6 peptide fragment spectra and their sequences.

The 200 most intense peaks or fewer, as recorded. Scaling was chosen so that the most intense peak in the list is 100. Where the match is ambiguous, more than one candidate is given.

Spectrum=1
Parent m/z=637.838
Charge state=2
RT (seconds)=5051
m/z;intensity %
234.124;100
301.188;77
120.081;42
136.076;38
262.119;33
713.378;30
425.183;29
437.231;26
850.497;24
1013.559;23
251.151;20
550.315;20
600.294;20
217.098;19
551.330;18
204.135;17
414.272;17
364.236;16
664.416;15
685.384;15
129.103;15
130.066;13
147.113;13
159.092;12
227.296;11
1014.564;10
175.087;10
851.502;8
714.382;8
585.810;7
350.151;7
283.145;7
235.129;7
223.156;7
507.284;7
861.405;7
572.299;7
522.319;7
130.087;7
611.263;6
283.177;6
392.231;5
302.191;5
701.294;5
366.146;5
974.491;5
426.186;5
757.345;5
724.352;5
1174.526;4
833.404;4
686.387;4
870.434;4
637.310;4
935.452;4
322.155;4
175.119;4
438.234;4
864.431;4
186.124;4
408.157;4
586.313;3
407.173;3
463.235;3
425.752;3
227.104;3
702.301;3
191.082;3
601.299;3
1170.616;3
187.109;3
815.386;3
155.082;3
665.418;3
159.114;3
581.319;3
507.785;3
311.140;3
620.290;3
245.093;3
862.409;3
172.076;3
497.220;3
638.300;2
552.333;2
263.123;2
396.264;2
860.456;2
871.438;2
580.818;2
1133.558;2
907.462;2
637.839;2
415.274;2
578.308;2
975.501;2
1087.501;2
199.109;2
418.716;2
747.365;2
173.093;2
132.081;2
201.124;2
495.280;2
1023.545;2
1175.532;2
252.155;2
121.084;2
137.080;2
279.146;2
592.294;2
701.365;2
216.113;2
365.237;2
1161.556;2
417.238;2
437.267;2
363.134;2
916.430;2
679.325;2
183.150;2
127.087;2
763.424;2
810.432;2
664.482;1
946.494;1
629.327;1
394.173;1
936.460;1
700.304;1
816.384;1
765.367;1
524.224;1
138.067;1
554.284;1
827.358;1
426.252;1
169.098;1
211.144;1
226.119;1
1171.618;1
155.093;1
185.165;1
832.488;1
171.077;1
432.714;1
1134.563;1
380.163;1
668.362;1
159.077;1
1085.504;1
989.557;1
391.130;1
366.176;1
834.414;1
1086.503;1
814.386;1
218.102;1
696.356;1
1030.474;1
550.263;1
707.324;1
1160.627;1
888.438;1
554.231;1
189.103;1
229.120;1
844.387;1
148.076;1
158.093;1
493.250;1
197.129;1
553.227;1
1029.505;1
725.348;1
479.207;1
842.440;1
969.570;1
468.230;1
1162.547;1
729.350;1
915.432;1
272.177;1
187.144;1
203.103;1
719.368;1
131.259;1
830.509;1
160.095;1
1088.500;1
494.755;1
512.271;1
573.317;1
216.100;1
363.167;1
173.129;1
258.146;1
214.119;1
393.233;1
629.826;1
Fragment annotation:
147.113: y1+
204.135: y2+
301.188: y3+
414.272: y4+
551.330: y5+
664.416: y6+
850.497: y7+
425.752: y7++
1013.559: y8+
507.284: y8++
1160.627: y9+
580.818: y9++
262.119: b2+
425.183: b3+
611.263: b4+
724.352: b5+
861.405: b6+
974.491: b7+
129.103: y1-H2O+
130.087: y1-NH3+
186.124: y2-H2O+
187.109: y2-NH3+
283.177: y3-H2O+
396.264: y4-H2O+
417.238: y7-NH3++
572.299: y9-NH3++
245.093: b2-NH3+
407.173: b3-H2O+
408.157: b3-NH3+
707.324: b5-NH3+
844.387: b6-NH3+
234.124: a2+
696.356: a5+
946.494: a7+
629.327: parent-NH3++
637.839: parent++
127.087: int(PG-CO)
155.082: int(PG)
183.150: int(LP-CO)
211.144: int(LP)
223.156: int(LH-CO)
251.151: int(LH)
283.145: int(FY-CO)
311.140: int(FY)
322.155: int(YW-CO)
350.151: int(YW)
364.236: int(LHL)
437.231: int(WLH)
463.235: int(YWL)
497.220: int(FYW)
550.315: int(WLHL)
600.294: int(YWLH)
120.081: immonium F
136.076: immonium Y
159.092: immonium W
121.084: immonium F 13C
137.080: immonium Y 13C
160.095: immonium W 13C
235.129: a2+ 13C
252.155: int(LH) 13C
263.123: b2+ 13C
302.191: y3+ 13C
365.237: int(LHL) 13C
415.274: y4+ 13C
426.186: b3+ 13C
426.252: y7++ 13C
438.234: int(WLH) 13C
507.785: y8++ 13C
552.333: y5+ 13C
581.319: y9++ 13C
601.299: int(YWLH) 13C
629.826: parent-NH3++ 13C
665.418: y6+ 13C
851.502: y7+ 13C
862.409: b6+ 13C
975.501: b7+ 13C
1014.564: y8+ 13C
Suggested sequence: NFYWLHLPGK [0.99]
Chemical formula: C64H87N15O13
Cleavages seen: 9 of 9
Order taken from the database: none

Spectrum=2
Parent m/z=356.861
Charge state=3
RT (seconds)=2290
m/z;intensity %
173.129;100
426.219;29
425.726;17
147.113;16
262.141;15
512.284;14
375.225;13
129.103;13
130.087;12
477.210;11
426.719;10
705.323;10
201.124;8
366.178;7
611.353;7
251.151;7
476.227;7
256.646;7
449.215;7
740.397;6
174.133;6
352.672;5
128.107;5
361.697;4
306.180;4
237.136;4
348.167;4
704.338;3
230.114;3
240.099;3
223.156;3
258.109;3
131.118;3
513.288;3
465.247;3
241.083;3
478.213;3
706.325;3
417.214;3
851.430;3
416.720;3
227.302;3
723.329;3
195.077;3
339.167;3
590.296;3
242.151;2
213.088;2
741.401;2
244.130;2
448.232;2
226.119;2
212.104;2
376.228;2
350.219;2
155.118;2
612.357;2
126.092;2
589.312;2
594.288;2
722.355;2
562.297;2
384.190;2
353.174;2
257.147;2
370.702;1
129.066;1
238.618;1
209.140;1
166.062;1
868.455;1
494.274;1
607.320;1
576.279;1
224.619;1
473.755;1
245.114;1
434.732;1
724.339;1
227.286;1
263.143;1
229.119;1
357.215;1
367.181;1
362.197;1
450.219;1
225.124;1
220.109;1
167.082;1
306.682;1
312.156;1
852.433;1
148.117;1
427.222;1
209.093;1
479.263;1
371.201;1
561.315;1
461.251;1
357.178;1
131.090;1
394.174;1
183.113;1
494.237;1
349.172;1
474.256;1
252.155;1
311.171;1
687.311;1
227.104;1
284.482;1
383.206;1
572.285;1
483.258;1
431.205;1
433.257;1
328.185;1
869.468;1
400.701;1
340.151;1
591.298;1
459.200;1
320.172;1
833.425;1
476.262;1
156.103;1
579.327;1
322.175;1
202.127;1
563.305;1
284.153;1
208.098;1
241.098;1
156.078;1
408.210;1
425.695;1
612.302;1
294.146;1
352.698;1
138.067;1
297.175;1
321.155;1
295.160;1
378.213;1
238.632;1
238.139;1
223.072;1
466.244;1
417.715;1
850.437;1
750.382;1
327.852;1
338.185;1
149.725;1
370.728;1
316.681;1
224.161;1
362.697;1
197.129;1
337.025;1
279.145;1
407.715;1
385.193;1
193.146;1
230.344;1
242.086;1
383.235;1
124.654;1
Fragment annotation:
147.113: y1+
262.141: y2+
375.225: y3+
512.284: y4+
256.646: y4++
611.353: y5+
306.180: y5++
740.397: y6+
370.702: y6++
868.455: y7+
434.732: y7++
327.852: y8+++
201.124: b2+
129.103: y1-H2O+
130.087: y1-NH3+
244.130: y2-H2O+
245.114: y2-NH3+
357.215: y3-H2O+
494.274: y4-H2O+
297.175: y5-H2O++
361.697: y6-H2O++
850.437: y7-H2O+
851.430: y7-NH3+
425.726: y7-H2O++
426.219: y7-NH3++
183.113: b2-H2O+
311.171: b3-H2O+
312.156: b3-NH3+
339.167: b6-NH3++
173.129: a2+
209.140: int(VH-CO)
223.156: int(HL-CO)
229.119: int(EV)
230.114: int(QE-CO)
237.136: int(VH)
240.099: int(QE-H2O)
242.151: int(LQ)
251.151: int(HL)
258.109: int(QE)
348.167: int(EVH-H2O)
350.219: int(VHL)
357.178: int(QEV)
366.178: int(EVH)
465.247: int(VHLD)
479.263: int(EVHL)
494.237: int(QEVH)
131.090: y1-NH3+ 13C
148.117: y1+ 13C
174.133: a2+ 13C
202.127: b2+ 13C
224.161: int(HL-CO) 13C
238.139: int(VH) 13C
252.155: int(HL) 13C
257.147: y4++ 13C
263.143: y2+ 13C
306.682: y5++ 13C
349.172: int(EVH-H2O) 13C
362.197: y6-H2O++ 13C
362.697: y6-H2O++ 13C2
367.181: int(EVH) 13C
371.201: y6++ 13C
376.228: y3+ 13C
426.719: y7-NH3++ 13C
427.222: y7-NH3++ 13C2
513.288: y4+ 13C
612.357: y5+ 13C
741.401: y6+ 13C
852.433: y7-NH3+ 13C
Suggested sequence: SLQEVHLDK [0.99]
Chemical formula: C46H77N13O16
Cleavages seen: 8 of 8
Order taken from the database: none

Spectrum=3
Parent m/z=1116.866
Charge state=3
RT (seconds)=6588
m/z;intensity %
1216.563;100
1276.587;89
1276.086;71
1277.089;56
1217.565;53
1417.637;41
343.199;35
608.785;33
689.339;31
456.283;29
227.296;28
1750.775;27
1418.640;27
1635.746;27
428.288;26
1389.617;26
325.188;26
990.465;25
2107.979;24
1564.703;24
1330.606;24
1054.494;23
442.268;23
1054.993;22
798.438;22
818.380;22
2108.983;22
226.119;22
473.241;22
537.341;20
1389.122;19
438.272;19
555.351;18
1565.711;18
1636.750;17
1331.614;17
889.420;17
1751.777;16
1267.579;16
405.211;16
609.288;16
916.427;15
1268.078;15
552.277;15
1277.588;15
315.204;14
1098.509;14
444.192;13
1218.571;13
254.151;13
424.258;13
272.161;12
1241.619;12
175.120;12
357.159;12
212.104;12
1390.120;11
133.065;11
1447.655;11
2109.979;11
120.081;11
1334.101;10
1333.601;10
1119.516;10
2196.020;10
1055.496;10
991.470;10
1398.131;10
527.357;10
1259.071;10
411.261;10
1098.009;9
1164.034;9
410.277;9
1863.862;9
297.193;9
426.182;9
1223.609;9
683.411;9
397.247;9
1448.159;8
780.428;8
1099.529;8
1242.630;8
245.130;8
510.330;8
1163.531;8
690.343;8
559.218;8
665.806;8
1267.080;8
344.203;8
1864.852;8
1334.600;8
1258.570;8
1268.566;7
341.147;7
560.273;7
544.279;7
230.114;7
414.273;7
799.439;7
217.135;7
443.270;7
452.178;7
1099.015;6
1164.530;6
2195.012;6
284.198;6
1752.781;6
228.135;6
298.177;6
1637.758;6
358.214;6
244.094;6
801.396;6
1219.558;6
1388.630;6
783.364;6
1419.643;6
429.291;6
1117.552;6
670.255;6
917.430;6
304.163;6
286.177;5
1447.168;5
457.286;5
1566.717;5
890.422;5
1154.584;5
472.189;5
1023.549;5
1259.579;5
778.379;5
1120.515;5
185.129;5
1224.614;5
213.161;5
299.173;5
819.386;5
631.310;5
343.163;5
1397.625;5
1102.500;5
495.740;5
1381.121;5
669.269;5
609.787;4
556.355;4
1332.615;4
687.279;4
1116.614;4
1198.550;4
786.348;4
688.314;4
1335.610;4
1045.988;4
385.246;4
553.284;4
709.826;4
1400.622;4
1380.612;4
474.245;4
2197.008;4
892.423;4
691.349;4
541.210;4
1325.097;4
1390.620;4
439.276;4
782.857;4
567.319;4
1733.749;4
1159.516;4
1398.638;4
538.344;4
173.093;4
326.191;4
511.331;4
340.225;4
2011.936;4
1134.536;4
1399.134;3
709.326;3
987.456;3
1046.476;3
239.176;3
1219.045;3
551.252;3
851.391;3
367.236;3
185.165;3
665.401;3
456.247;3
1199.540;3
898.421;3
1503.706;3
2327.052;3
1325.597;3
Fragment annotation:
175.120: y1+
304.163: y2+
405.211: y3+
552.277: y4+
689.339: y5+
818.380: y6+
889.420: y7+
990.465: y8+
495.740: y8++
1119.516: y9+
1216.563: y10+
608.785: y10++
1330.606: y11+
665.806: y11++
1417.637: y12+
709.326: y12++
1564.703: y13+
782.857: y13++
1635.746: y14+
1750.775: y15+
1863.862: y16+
2107.979: y18+
1054.494: y18++
2195.012: y19+
1098.009: y19++
1163.531: y20++
1276.086: y22++
1333.601: y23++
1397.625: y24++
1447.168: y25++
1503.706: y26++
272.161: b3+
343.199: b4+
456.283: b5+
555.351: b6+
683.411: b7+
798.438: b8+
1023.549: b10+
1154.584: b11+
1241.619: b12+
551.252: y9-H2O++
1198.550: y10-H2O+
1400.622: y12-NH3+
1733.749: y15-NH3+
1045.988: y18-NH3++
1219.045: y21-NH3++
1267.080: y22-H2O++
1267.579: y22-NH3++
1325.097: y23-NH3++
1388.630: y24-H2O++
1389.122: y24-NH3++
254.151: b3-H2O+
325.188: b4-H2O+
438.272: b5-H2O+
537.341: b6-H2O+
665.401: b7-H2O+
780.428: b8-H2O+
1223.609: b12-H2O+
315.204: a4+
428.288: a5+
527.357: a6+
173.093: int(TA)
185.129: int(AL)
185.165: int(LV-CO)
212.104: int(NP)
213.161: int(LV)
217.135: int(PF-CO)
226.119: int(PQ)
228.135: int(VQ)
230.114: int(GTA)
244.094: int(QD)
245.130: int(PF)
284.198: int(ALV)
286.177: int(TAL)
341.147: int(QDP)
343.163: int(VQD)
357.159: int(PQM)
358.214: int(PFL)
385.246: int(TALV)
444.192: int(PQMS)
456.247: int(LVQD)
472.189: int(DPQM)
473.241: int(PFLD)
544.279: int(PFLDA)
688.314: int(PQMSPF)
691.349: int(PFLDAF)
120.081: immonium F
326.191: b4-H2O+ 13C
344.203: b4+ 13C
429.291: a5+ 13C
439.276: b5-H2O+ 13C
457.286: b5+ 13C
474.245: int(PFLD) 13C
538.344: b6-H2O+ 13C
553.284: y4+ 13C
556.355: b6+ 13C
609.288: y10++ 13C
609.787: y10++ 13C2
690.343: y5+ 13C
709.826: y12++ 13C
783.364: y13++ 13C
799.439: b8+ 13C
819.386: y6+ 13C
890.422: y7+ 13C
991.470: y8+ 13C
1054.993: y18++ 13C
1055.496: y18++ 13C2
1098.509: y19++ 13C
1099.015: y19++ 13C2
1120.515: y9+ 13C
1164.034: y20++ 13C
1164.530: y20++ 13C2
1217.565: y10+ 13C
1218.571: y10+ 13C2
1224.614: b12-H2O+ 13C
1242.630: b12+ 13C
1268.078: y22-NH3++ 13C
1276.587: y22++ 13C
1277.089: y22++ 13C2
1277.588: y22++ 13C3
1325.597: y23-NH3++ 13C
1331.614: y11+ 13C
1332.615: y11+ 13C2
1334.101: y23++ 13C
1334.600: y23++ 13C2
1389.617: y24-NH3++ 13C
1390.120: y24-NH3++ 13C2
1390.620: y24-NH3++ 13C3
1398.131: y24++ 13C
1398.638: y24++ 13C2
1399.134: y24++ 13C3
1418.640: y12+ 13C
1419.643: y12+ 13C2
1565.711: y13+ 13C
1566.717: y13+ 13C2
1636.750: y14+ 13C
1637.758: y14+ 13C2
1751.777: y15+ 13C
1752.781: y15+ 13C2
1864.852: y16+ 13C
2108.983: y18+ 13C
2109.979: y18+ 13C2
2196.020: y19+ 13C
2197.008: y19+ 13C2
Suggested sequence: LGTALVQDPQMSPFLDAFSNPETAEHFTER [0.99]
Chemical formula: C148H222N38O49S
Cleavages seen: 25 of 29
Order taken from the database: L1-T3, P9-Q10, P13-F14

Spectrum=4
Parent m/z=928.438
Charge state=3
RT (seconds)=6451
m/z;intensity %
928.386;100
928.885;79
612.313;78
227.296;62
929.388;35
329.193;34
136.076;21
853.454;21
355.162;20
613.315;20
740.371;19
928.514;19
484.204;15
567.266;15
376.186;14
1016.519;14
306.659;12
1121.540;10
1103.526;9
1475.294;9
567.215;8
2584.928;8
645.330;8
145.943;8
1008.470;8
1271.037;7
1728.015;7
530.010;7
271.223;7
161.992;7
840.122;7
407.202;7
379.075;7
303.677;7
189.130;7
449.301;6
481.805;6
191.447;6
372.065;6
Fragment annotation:
329.193: y3+
612.313: y6+
306.659: y6++
740.371: y7+
853.454: y8+
1016.519: y9+
376.186: b3+
1121.540: b10+
645.330: b6-H2O+
1103.526: b10-H2O+
355.162: int(PEQ)
484.204: int(PEQE)
136.076: immonium Y
613.315: y6+ 13C
Suggested sequence: LFDLSSDTELPEQEYYLQPGEPGR [0.90]
Chemical formula: C124H183N29O44
Cleavages seen: 7 of 23
Order taken from the database: L1-D3, L4-L10, P11-Y15, P19-E21, P22-R24

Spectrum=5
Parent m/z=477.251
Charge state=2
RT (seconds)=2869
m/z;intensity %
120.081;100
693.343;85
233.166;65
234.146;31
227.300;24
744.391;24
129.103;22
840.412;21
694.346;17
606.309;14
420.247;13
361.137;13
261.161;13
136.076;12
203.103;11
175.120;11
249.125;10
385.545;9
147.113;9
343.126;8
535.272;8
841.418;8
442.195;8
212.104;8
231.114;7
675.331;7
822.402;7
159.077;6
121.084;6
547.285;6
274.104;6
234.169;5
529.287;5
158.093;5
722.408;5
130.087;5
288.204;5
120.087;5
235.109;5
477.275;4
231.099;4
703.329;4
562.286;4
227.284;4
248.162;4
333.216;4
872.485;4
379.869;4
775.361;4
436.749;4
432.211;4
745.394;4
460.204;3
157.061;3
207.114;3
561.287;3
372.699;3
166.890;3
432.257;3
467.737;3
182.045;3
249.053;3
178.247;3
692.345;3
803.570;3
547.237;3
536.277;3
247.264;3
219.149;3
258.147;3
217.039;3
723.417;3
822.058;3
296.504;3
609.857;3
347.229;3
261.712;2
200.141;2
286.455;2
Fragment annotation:
147.113: y1+
234.146: y2+
333.216: y3+
420.247: y4+
535.272: y5+
606.309: y6+
693.343: y7+
840.412: y8+
261.161: b2+
129.103: y1-H2O+
130.087: y1-NH3+
675.331: y7-H2O+
822.402: y8-H2O+
233.166: a2+
159.077: int(SA)
207.114: int(FS-CO)
235.109: int(FS)
274.104: int(SAD)
361.137: int(SADS)
120.081: immonium F
121.084: immonium F 13C
234.169: a2+ 13C
536.277: y5+ 13C
694.346: y7+ 13C
841.418: y8+ 13C
Suggested sequence: LFSADSVSK [0.99]
Chemical formula: C42H68N10O15
Cleavages seen: 8 of 8
Order taken from the database: none

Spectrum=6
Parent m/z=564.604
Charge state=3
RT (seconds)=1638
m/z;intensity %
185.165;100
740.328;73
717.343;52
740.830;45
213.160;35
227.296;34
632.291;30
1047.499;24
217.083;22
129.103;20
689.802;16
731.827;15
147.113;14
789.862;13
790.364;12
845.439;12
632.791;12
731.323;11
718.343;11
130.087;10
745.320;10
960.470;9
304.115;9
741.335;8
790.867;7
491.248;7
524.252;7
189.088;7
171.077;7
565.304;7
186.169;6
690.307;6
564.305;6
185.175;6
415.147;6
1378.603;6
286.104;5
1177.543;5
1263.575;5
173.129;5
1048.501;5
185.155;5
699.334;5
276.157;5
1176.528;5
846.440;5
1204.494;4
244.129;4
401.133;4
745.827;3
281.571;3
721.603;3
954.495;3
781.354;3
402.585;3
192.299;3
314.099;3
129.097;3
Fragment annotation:
147.113: y1+
276.157: y2+
491.248: y4+
717.343: y6+
845.439: y7+
960.470: y8+
1047.499: y9+
524.252: y9++
1263.575: y11+
632.291: y11++
1378.603: y12+
689.802: y12++
740.328: y13++
789.862: y14++
213.160: b2+
129.103: y1-H2O+
130.087: y1-NH3+
699.334: y6-H2O+
731.323: y13-H2O++
781.354: y14-NH3++
185.165: a2+
189.088: int(TD-CO)
217.083: int(TD)
244.129: int(DK)
286.104: int(TDS-H2O)
304.115: int(TDS)
186.169: a2+ 13C
632.791: y11++ 13C
690.307: y12++ 13C
718.343: y6+ 13C
731.827: y13-H2O++ 13C
740.830: y13++ 13C
741.335: y13++ 13C2
790.364: y14++ 13C
790.867: y14++ 13C2
846.440: y7+ 13C
1048.501: y9+ 13C
Suggested sequence: IVTDSESDKPENTEK [0.99]
Chemical formula: C69H114N18O31
Cleavages seen: 11 of 14
Order taken from the database: S5-E6, P10-E11, N12-T13

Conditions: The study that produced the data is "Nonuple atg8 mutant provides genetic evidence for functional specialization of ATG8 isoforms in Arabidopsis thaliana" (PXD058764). This sample is of Arabidopsis thaliana origin. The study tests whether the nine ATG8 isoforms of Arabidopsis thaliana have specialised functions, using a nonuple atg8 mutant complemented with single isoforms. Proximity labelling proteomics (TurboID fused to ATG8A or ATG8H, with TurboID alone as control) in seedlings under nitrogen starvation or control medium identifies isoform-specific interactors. Sample details: strain: Col-0; material: seedlings, 7-day-old; extract: streptavidin pull-down of biotinylated proteins, on-bead trypsin digest. Proteins were subjected to digestion with trypsin. Acquisition details: instrument Orbitrap Exploris 480, fragmentation HCD.